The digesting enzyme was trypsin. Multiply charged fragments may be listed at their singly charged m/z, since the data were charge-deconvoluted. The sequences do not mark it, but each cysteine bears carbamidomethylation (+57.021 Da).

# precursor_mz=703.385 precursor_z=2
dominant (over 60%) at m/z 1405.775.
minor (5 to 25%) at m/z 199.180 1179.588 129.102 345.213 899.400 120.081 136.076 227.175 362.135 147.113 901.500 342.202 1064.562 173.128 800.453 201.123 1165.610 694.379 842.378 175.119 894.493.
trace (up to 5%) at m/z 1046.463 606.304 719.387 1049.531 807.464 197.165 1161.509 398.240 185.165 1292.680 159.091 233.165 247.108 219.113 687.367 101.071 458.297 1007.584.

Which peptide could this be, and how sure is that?
ILDYTLNDIPTK
Estimated confidence: almost certain

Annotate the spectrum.
y1 (147.113), y3 (345.213), y4 (458.297), y6 (687.367), y7 (800.453), y8 (901.500), y9 (1064.562), y10 (1179.588), y11 (1292.680), b2 (227.175), b3 (342.202), y1-H2O (129.102), a2 (199.180), prec-H2O^2 (694.379), immonium Y (136.076)

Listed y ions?
y1, y3, y4, y6, y7, y8, y9, y10 and y11.

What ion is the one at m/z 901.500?
The m/z 901.500 peak is y8, meaning the last 8 residues (TLNDIPTK), charge 1+.

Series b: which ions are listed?
b2 and b3.